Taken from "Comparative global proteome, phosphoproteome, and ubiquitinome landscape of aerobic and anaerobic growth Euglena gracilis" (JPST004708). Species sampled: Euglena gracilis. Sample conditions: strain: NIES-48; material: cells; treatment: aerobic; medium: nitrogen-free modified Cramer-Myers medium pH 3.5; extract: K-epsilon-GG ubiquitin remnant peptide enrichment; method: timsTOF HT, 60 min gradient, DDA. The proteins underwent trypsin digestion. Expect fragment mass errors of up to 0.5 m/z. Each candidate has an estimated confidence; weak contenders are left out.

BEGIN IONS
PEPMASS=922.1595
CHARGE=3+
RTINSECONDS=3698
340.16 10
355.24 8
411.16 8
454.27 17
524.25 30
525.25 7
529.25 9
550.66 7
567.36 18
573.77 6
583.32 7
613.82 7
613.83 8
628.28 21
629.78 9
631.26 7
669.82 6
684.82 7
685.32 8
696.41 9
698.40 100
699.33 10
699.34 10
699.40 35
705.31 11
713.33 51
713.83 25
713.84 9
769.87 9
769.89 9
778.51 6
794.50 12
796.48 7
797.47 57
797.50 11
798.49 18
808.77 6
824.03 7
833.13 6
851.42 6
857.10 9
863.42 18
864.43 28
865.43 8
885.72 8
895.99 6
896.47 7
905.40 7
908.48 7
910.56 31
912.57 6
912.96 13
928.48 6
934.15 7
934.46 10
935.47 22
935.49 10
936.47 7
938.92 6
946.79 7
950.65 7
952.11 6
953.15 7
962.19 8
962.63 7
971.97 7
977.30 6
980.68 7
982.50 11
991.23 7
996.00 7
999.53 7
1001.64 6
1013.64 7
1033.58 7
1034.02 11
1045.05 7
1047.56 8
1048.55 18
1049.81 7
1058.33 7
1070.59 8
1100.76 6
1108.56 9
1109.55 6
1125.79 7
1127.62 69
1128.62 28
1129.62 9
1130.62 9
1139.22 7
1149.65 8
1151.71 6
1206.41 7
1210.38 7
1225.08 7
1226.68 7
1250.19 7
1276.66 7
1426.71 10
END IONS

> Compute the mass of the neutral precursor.
Mass (neutral) 2763.457 Da, computed as (m/z − 1.00728) × 3.

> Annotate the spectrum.
698.40 -> y6, 797.47 -> y7 +V, 910.56 -> y8 +I, 1070.59 -> y9 +C[+57.0215], 1127.62 -> y10 +G, 1226.68 -> y11 +V, 613.83 -> y11 2+, 864.43 -> y16 2+, 411.16 -> b4, 524.25 -> b5 +I, 851.42 -> b8 +NGR, 1108.56 -> b10 +WA, 628.28 -> b11 2+ +M[+15.9949], 713.33 -> b13 2+ +LG, 769.87 -> b14 2+ +I, 1034.02 -> b19 2+, 454.27 -> y4-H2O, 583.32 -> y5-H2O, 525.25 -> b5 iso1, 699.33 -> y6 iso1, 1128.62 -> y10 iso1

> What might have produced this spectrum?
[-17.0265]-QGEIINGRWAM[+15.9949]LGIVGC[+57.0215]IVPELLAR
How sure: very strong, 99%

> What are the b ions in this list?
b4, b5, b8, b10, b11, b13, b14 and b19.

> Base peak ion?
mz=698.40; ion=y6; description=the last 6 residues (PELLAR), charge 1+